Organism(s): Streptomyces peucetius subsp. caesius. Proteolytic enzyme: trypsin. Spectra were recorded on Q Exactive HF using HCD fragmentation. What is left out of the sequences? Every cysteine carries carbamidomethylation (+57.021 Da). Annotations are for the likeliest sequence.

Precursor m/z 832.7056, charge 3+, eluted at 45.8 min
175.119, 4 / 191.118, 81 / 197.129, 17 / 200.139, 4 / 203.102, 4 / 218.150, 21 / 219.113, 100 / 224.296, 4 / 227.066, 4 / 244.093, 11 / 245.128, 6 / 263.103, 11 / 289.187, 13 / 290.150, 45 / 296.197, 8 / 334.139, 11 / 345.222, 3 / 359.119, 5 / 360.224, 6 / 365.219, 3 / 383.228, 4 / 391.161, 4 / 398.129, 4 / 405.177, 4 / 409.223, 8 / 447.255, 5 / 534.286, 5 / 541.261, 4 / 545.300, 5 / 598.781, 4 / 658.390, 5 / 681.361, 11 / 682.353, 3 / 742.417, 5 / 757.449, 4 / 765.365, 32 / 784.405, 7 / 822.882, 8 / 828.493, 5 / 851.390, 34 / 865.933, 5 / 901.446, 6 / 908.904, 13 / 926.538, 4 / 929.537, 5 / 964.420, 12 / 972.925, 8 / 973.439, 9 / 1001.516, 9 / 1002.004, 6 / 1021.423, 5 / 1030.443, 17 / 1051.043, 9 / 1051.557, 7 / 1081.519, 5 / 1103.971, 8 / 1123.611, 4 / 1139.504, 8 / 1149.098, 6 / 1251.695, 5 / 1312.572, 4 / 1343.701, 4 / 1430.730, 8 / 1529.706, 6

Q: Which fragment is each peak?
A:
| m/z | ion |
|---|---|
| 218.15 | y2 |
| 289.19 | y3 |
| 360.22 | y4 |
| 447.26 | y5 |
| 534.29 | y6 |
| 681.36 | y7 |
| 1081.52 | y10 |
| 541.26 | y10++ |
| 598.78 | y11++ |
| 1529.71 | y14 |
| 765.37 | y14++ |
| 822.88 | y15++ |
| 851.39 | y16++ |
| 908.90 | y17++ |
| 972.93 | y18++ |
| 1030.44 | y19++ |
| 1103.97 | y20++ |
| 1139.50 | y21++ |
| 219.11 | b2 |
| 290.15 | b3 |
| 200.14 | y2-H2O |
| 964.42 | y18-NH3++ |
| 191.12 | a2 |
| 244.09 | int. DQ |
| 263.10 | int. FD |
| 334.14 | int. AFD |
| 359.12 | int. DQD |
| 391.16 | int. FDQ |
| 405.18 | int. AAFD |

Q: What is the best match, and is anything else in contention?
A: FAAFDQDGN(+0.98)GYIDREDFSSAAAK (very strong, 99%)

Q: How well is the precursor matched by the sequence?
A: The error is +2.9 ppm relative to the theoretical m/z of 832.7032.

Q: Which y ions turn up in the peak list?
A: y2, y3, y4, y5, y6, y7, y10, y11, y14, y15, y16, y17, y18, y19, y20 and y21.

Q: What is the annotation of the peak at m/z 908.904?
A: m/z 908.904 is due to y17++, that is, the last 17 residues (DGNGYIDREDFSSAAAK), charge 2+.

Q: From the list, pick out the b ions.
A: b2 and b3.